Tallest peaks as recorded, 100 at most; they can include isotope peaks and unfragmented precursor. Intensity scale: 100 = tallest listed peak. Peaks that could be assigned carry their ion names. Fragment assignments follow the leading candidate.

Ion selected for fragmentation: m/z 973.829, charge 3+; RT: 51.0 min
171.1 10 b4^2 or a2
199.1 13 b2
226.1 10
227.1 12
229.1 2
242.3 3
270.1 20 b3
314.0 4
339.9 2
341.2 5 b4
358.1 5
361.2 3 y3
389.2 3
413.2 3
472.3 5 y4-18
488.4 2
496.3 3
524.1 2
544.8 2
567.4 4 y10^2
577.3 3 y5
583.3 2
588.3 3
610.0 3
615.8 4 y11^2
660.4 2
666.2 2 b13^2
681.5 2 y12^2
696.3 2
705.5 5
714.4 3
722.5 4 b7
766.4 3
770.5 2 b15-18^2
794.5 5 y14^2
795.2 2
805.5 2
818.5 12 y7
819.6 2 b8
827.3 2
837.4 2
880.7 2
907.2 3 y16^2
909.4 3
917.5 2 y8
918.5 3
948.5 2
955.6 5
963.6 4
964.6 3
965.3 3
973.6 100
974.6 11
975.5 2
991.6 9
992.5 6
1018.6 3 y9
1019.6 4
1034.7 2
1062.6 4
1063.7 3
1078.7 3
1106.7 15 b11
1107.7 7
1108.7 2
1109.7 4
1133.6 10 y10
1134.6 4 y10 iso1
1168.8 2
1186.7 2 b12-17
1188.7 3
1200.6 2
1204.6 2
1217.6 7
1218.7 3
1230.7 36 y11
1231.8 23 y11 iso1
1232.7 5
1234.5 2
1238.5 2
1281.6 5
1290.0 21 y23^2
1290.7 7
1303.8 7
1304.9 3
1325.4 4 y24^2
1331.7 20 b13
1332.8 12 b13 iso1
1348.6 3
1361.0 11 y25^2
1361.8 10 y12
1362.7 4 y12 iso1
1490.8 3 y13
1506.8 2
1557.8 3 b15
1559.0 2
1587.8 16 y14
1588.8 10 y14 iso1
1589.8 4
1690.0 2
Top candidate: VVAAPQRPGTEPQPEMPDTVLQSETLK isolated at M+1
Conf.: 60%
Also possible: VVAAPQRPGTEPQ(deam)PEMPDTVLQSETLK (prob. 25%); none of these (prob. 15%)
Organism: Homo sapiens; Measured neutral mass: 2918.465 Da (M+1 peak)

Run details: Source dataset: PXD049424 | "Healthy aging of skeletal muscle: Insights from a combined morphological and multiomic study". This one is from Homo sapiens. Experimental condition: material: skeletal muscle biopsy; clinical group: healthy (no neuromuscular disorder); extract: whole tissue protein lysate, tryptic digest. Proteins were digested with trypsin. Note that the data were acquired on Orbitrap Fusion Lumos with HCD fragmentation. The fragment scans are low resolution (about ±0.5 m/z).